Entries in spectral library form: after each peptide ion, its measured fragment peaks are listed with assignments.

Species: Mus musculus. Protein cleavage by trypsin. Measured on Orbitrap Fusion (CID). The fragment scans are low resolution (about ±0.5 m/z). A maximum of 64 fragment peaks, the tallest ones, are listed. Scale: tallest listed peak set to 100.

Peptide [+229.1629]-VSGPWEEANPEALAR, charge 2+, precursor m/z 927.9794
	298.35(8)
	301.39(6) a1+
	329.39(15) b1+
	415.44(5)
	416.36(21) b2+
	417.38(11)
	430.46(39) y4+
	437.38(5)
	445.47(5) a3+
	473.49(18) b3+
	539.27(6)
	559.71(8)
	579.34(8)
	629.48(9)
	656.54(42) y6+
	668.00(6)
	671.80(5)
	692.25(8) y12++
	738.60(6) b5-H2O+
	753.03(6)
	753.63(5) y7-NH3+
	756.47(18) b5+
	764.03(9) y14++
	770.58(19) y7+
	783.21(6)
	821.48(6)
	841.52(24) y8+
	857.50(26)
	883.41(8)
	885.58(77) b6+
	896.10(17)
	900.53(20)
	906.43(28)
	909.80(6)
	911.43(6)
	913.22(7)
	919.48(30) p-H2O++
	970.63(45) y9+
	995.09(8)
	1014.70(46) b7+
	1018.58(8)
	1022.77(5)
	1085.71(23) b8+
	1099.78(11) y10+
	1141.09(9)
	1171.79(7) a9+
	1185.97(19)
	1199.73(56) b9+
	1257.83(6)
	1272.77(6)
	1382.90(32) y12+
	1383.87(14) y12+ iso1
	1425.92(26) b11+
	1439.93(40) y13+
	1526.84(100) y14+
	1527.84(14) y14+ iso1
	1592.90(5) b13-NH3+
	1626.05(14)
	1681.11(13) b14+
	1697.31(8)
	1698.11(16)
	1699.12(19)
	1700.27(11)
	1701.18(5)
Reliability: confident, 99%

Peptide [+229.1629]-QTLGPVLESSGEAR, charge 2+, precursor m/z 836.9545
	246.29(20) y2+
	330.31(12) a1+
	358.37(42) b1+
	371.44(7)
	376.53(11)
	415.40(26) y4-NH3+
	431.39(8) a2+
	459.28(30)
	502.38(5) y5-NH3+
	528.55(12)
	544.47(8) a3+
	554.31(14)
	571.50(8)
	572.53(45) b3+
	601.52(6) a4+
	606.33(51) y6+
	629.54(37) b4+
	735.58(16) y7+
	773.87(6)
	775.44(6)
	782.74(6)
	797.60(8) a6+
	801.71(11)
	804.97(16)
	810.28(9)
	814.13(11)
	815.33(12)
	816.26(6)
	817.11(11)
	819.09(13)
	825.56(31) b6+
	827.98(61) p-H2O++
	828.59(30)
	831.22(7)
	848.70(10) y8+
	870.74(5)
	876.73(5)
	910.77(6) a7+
	938.83(20) b7+
	1044.69(41) y10+
	1055.07(6)
	1067.18(7)
	1067.85(49) b8+
	1083.60(8) y11-H2O+
	1101.74(100) y11+
	1102.70(12) y11+ iso1
	1214.82(45) y12+
	1215.63(7) y12+ iso1
	1241.80(7) b10+
	1274.84(6)
	1298.75(8) b11+ or y13-NH3+
	1315.97(73) y13+
	1316.94(12) y13+ iso1
	1372.94(6)
	1427.95(28) b12+
	1429.04(7) b12+ iso1
	1443.92(11)
	1498.01(6)
	1499.01(11) b13+
	1515.17(14)
	1515.93(23)
	1517.07(10)
	1517.98(25)
	1519.08(9)
Reliability: confident, 99%